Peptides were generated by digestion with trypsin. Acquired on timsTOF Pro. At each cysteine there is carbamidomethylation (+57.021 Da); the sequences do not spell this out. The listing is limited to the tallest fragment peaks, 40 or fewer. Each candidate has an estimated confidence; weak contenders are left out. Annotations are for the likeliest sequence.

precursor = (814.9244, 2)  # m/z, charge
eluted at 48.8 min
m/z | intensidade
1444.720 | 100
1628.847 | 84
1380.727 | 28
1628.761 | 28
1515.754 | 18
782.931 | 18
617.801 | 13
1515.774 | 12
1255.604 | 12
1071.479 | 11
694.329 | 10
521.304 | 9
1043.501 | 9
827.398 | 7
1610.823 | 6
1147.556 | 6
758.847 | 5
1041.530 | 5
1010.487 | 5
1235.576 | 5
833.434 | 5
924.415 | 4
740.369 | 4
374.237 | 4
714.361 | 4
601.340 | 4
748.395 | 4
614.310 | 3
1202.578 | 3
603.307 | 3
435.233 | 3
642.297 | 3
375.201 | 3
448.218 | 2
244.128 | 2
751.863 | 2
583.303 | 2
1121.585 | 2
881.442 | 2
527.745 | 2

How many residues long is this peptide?
Peptide length = 14 residues.

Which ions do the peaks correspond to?
1444.72 y12; 1380.73 y12-64; 1515.75 y13; 617.80 y10^2; 1255.60 b11; 521.30 y4; 1147.56 y9; 1010.49 y8; 374.24 y3; 601.34 b6-18; 748.40 b7; 435.23 int PLSH; 375.20 int NFI; 448.22 b8^2; 244.13 y2-17; 881.44 y7

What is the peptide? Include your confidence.
LAPLSHEM(+15.99)VNFINK
Confidence: near certain
Further peaks fit a co-eluting peptide: IEWCTISHAEQQK (2+, m/z 815.39): 603.31 y5; 740.37 y6; 827.40 y7; 1041.53 y9